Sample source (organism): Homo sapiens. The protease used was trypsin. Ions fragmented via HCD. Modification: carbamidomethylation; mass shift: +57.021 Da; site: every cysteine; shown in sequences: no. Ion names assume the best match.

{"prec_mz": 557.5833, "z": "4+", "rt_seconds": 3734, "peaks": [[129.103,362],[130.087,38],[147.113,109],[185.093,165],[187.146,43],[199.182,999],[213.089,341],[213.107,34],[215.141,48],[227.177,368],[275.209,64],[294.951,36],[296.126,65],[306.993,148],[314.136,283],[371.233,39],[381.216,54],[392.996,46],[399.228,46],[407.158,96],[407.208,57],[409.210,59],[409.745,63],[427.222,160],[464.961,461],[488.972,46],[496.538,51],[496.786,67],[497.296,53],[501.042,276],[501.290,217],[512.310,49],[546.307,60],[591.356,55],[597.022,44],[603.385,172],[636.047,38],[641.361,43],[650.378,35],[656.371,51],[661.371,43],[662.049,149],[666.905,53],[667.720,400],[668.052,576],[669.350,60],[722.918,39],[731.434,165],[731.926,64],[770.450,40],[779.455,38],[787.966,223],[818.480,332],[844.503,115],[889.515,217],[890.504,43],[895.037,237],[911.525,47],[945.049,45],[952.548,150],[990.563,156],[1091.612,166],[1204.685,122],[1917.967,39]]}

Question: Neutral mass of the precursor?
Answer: 2226.304 Da, the result of (m/z minus 1.00728) times 4.

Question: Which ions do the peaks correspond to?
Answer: y_1-H2O (129.103) | y_1-NH3 (130.087) | y_1 (147.113) | internal PD-CO (185.093) | internal TI-CO (187.146) | a_2 (199.182) | internal PD (213.089) | internal TI (215.141) | b_2 (227.177) | y_2 (275.209) | internal PDT-H2O (296.126) | internal PDT (314.136) | internal LEK (371.233) | y_7^2+ (409.745) | internal LPDT (427.222) | y_18^4+ (501.042) | y_18^4+ isotope (501.290) | b_9^2+ (512.310) | y_10^2+ (546.307) | y_16^3+ (597.022) | y_5 (603.385) | y_12^2+ (666.905) | y_18^3+ (667.720) | y_18^3+ isotope (668.052) | internal PDTILE (669.350) | y_13-NH3^2+ (722.918) | y_6 (731.434) | y_14-NH3^2+ (779.455) | y_14^2+ (787.966) | y_7 (818.480) | y_15^2+ (844.503) | y_8 (889.515) | y_16^2+ (895.037) | y_17^2+ (952.548) | y_9 (990.563) | y_10 (1091.612) | y_11 (1204.685)

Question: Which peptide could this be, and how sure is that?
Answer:
1. LLPDTILEKLTTASQTNIKK, 99%